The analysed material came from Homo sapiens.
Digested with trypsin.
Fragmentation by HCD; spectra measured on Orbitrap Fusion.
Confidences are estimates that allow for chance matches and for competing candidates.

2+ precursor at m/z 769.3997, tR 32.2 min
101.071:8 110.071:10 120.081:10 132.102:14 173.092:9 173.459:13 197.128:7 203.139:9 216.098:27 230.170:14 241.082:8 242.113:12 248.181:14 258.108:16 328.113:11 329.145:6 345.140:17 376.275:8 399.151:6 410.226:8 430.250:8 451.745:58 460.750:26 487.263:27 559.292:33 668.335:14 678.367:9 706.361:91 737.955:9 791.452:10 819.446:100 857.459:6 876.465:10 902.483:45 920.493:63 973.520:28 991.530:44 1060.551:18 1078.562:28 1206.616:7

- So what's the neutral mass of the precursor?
  Neutral mass: 1536.785 Da; formula: (m/z − 1.00728) × 2.

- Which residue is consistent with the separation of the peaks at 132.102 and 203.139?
  The gap comes to 71.037. The residue that fits is alanine (A), residue mass 71.037.

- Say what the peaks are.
  - y1 +L, 132.102
- y2 +A, 203.139
- b2 +[+229.1629]-AE, 430.250
- b3 +E, 559.292
- b4 +F, 706.361
- b5 +L, 819.446
- b6 +T, 920.493
- b7 +A, 991.530
- b8 +S, 1078.562
- b9 +Q, 1206.616
- b6-H2O, 902.483
- b7-H2O, 973.520
- b8-H2O, 1060.551
- a4, 678.367
- a5, 791.452
- int. TA, 173.092
- int. SQ, 216.098
- int. QE, 258.108
- int. QEA, 329.145
- int. SQE, 345.140
- imm(Q), 101.071
- imm(F), 120.081
- cleaved tag, 230.170

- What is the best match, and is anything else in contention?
    [+229.1629]-AEEFLTASQEAL (prob. 0.99)

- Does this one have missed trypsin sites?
  It has none.

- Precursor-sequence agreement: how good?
  Since the calculated m/z is 769.4010, the error works out to -1.7 ppm.